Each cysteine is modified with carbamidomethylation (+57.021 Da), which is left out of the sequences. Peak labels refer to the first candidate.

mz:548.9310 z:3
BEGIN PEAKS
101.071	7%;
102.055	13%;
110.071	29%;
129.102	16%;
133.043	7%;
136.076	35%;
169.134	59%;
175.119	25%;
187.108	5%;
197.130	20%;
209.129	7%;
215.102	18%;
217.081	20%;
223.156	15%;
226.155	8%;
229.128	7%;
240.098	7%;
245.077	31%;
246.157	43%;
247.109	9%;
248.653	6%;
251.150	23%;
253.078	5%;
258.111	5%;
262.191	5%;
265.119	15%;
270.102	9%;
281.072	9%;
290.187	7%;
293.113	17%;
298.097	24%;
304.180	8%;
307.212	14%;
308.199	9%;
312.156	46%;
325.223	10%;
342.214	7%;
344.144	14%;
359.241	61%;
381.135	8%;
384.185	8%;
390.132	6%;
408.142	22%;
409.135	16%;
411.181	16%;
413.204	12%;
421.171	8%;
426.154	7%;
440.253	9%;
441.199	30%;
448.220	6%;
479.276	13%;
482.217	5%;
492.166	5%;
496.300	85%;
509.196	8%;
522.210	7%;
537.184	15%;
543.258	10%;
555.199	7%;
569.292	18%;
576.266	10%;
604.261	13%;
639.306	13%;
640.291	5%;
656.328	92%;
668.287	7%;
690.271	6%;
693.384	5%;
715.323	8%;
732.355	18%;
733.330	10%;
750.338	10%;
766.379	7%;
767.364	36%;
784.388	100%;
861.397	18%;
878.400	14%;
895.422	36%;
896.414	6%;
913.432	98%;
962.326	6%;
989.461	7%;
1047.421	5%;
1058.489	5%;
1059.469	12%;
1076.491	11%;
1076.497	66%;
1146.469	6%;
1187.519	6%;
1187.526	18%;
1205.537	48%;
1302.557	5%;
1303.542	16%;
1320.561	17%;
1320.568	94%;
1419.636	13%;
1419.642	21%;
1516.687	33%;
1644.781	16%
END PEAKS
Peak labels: 175.119 y_1 +R, 246.157 y_2 +A, 359.241 y_3 +L, 496.300 y_4 +H, 248.653 y_4++, 656.328 y_5 +C, 784.388 y_6 +Q, 913.432 y_7 +E, 1076.497 y_8 +Y, 1205.537 y_9 +E, 1320.561 y_10 +D, 1419.636 y_11 +V, 1516.687 y_12 +P, 226.155 b_2 +KP, 325.223 b_3 +V, 440.253 b_4 +D, 569.292 b_5 +E, 732.355 b_6 +Y, 861.397 b_7 +E, 989.461 b_8 +Q, 229.128 y_2-NH3, 342.214 y_3-NH3, 479.276 y_4-NH3, 639.306 y_5-NH3, 767.364 y_6-NH3, 384.185 y_6-NH3++, 895.422 y_7-H2O, 896.414 y_7-NH3, 1058.489 y_8-H2O, 1059.469 y_8-NH3, 1187.526 y_9-H2O, 1302.557 y_10-H2O, 1303.542 y_10-NH3, 750.338 y_12-NH3++, 209.129 b_2-NH3, 307.212 b_3-H2O, 308.199 b_3-NH3, 715.323 b_6-NH3, 543.258 precursor-NH3+++, 1644.781 precursor, 169.134 int. PV-CO, 187.108 int. VD-CO, 197.130 int. PV, 215.102 int. VD, 217.081 int. DE-CO, 223.156 int. HL-CO, 240.098 int. EQ-H2O, 245.077 int. DE, 251.150 int. HL, 258.111 int. EQ, 265.119 int. EY-CO, 270.102 int. CH-CO, 293.113 int. EY, 298.097 int. CH, 312.156 int. PVD, 344.144 int. VDE, 390.132 int. DEY-H2O, 408.142 int. DEY, 411.181 int. CHL, 421.171 int. YEQ, 426.154 int. QCH, 441.199 int. PVDE, 482.217 int. CHLA, 537.184 int. DEYE, 555.199 int. EQCH, 604.261 int. PVDEY, 101.071 imm(Q), 102.055 imm(E), 110.071 imm(H), 133.043 imm(C(cam)), 136.076 imm(Y)
Assignment: KPVDEYEQCHLAR
Probability correct: 0.99
Modified residues: only the fixed ones
Molecular formula: C70H109N21O23S
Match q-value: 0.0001
Order not fixed by the main ion series: none

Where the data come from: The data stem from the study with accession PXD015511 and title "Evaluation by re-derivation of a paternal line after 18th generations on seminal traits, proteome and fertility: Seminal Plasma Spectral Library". Derived from Oryctolagus cuniculus. The study asks whether 18 generations of selection for daily weight gain in a paternal rabbit line changed semen traits, the seminal plasma and sperm proteome, and fertility, by comparing two groups re-derived from vitrified embryos. These runs form a spectral library: a pool of seminal plasma from both groups, split into gel slices and run in data-dependent mode to support later SWATH quantification. Sample details: strain: paternal line R; material: seminal plasma; extract: 1D SDS-PAGE gel slices, in-gel trypsin digest. Enzyme used for proteolysis: trypsin. The experiment used TripleTOF 5600 as its mass spectrometer.